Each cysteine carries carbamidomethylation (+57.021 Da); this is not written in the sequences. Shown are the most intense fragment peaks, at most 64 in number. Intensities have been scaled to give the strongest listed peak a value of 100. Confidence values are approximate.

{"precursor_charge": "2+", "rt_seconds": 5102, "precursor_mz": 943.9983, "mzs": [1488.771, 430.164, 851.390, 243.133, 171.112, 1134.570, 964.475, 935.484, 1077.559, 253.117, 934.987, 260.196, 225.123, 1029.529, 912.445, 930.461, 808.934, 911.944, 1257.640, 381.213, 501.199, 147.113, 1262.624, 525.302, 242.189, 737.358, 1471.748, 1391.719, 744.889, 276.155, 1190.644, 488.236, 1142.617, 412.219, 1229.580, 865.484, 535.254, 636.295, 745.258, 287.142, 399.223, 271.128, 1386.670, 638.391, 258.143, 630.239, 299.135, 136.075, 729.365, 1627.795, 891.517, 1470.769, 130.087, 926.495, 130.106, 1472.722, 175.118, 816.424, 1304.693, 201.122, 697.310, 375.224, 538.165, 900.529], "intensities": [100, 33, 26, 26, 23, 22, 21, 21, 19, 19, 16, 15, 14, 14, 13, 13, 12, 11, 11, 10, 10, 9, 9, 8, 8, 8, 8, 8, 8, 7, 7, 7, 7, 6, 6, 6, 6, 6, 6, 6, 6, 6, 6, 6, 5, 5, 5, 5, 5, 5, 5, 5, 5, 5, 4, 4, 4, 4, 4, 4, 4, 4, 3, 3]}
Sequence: (+42.01)-DLKPSNLLLNTTCDLK
Certainty: 45%
Other candidates: (+42.01)-DLKPSNLLINTTCDLK (confidence 45%)
Precursor neutral mass: 1885.982 Da
Labelled peaks under the best match:
147.11,y1
260.20,y2
375.22,y3
535.25,y4
636.30,y5
851.39,y7
964.48,y8
1077.56,y9
1190.64,y10
1304.69,y11
1391.72,y12
1488.77,y13
744.89,y13^2+
808.93,y14^2+
865.48,y15^2+
271.13,b2
399.22,b3
1627.80,b14
130.09,y1-NH3
1470.77,y13-H2O
1471.75,y13-NH3
253.12,b2-H2O
381.21,b3-H2O
243.13,a2
934.99,precursor-H2O^2+
935.48,precursor-NH3^2+
299.14,internal-PSN
412.22,internal-PSNL
525.30,internal-PSNLL
638.39,internal-PSNLLL

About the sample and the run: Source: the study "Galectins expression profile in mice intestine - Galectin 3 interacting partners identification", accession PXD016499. The specimen is from Mus musculus. Recorded for this sample: strain: C57BL/6; material: jejunum enterocytes. Digested with trypsin. Precursors were fragmented using HCD.